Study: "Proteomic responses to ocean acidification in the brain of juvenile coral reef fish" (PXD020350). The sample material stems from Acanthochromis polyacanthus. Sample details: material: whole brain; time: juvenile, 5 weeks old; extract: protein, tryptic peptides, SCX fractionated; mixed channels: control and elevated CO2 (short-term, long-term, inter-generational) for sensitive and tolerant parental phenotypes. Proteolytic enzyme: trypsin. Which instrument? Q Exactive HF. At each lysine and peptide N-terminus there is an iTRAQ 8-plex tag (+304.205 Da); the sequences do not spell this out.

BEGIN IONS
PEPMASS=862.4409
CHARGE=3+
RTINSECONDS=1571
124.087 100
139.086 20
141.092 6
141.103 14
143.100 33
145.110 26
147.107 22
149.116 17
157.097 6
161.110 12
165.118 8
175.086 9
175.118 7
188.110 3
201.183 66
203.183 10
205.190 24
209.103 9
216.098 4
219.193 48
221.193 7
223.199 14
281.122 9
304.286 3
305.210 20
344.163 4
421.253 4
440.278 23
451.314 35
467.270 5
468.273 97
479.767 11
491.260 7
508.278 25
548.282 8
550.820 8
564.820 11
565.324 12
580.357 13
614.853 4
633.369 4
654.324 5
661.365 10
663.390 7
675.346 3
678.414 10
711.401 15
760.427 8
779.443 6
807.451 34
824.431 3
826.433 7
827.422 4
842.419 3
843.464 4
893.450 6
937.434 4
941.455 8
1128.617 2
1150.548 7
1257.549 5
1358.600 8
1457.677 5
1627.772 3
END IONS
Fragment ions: b(1)+ = 468.273, y(1)+ = 451.314, b(4)+ = 807.451, a(1)+ = 440.278, whole tag = 305.210, y(3)+ = 711.401, y(2)+ = 580.357, b(2)+ = 565.324, b(3)+ = 678.414, y(8)+ = 1358.600, y(5)+ = 941.455, y(4)+ = 826.433, y(7)+ = 1257.549, int HGII = 421.253
Best hit: YPIEHGIITNW(+15.99)DDMEK
Assignment confidence: favoured, 70%
Next best: YPIEHGIITNWDDM(+15.99)EK, outside chance, 25%
The fragments leave the site open.
Measured neutral mass: 2584.301 Da